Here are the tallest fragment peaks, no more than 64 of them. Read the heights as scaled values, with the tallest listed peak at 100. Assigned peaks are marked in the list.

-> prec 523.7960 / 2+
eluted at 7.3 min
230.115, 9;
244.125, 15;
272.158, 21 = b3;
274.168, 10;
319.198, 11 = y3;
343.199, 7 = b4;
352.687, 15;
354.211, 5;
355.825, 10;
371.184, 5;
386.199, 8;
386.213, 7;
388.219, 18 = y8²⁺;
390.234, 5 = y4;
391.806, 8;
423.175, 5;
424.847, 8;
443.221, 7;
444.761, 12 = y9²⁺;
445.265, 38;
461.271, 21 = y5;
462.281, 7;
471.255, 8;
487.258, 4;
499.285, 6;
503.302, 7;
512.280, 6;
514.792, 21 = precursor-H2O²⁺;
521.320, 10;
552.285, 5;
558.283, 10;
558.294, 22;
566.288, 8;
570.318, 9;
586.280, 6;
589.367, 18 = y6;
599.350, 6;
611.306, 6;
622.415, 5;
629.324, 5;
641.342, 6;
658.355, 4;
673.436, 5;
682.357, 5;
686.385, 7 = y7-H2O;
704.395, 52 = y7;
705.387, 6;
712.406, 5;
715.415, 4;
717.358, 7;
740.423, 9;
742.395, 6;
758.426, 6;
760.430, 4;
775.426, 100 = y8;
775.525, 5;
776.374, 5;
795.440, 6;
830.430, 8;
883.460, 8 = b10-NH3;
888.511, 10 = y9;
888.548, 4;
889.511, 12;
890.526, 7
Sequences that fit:
1. SAIADKAATAK [99%]
Precursor mass error: +0.6 ppm
Cleavages seen: 7 of 10
Source protein: LIM domain-containing protein A-like isoform X1 (LOC101511316, A0A1S2Z626)
Protein's organism: Cicer arietinum
Observed mass: 1045.577 Da
Order taken from the database: S1-A2, T9-K11

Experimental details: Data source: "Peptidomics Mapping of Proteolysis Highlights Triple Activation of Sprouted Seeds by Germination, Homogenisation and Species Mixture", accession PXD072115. Endogenous peptides loaded on EvoTips; EvoSep One 30 samples-per-day method on a C18 Endurance column (15 cm), 44 min gradient; timsTOF Pro positive mode with TIMS and PASEF data-dependent acquisition, m/z 100-1700. MS instrument: timsTOF Pro.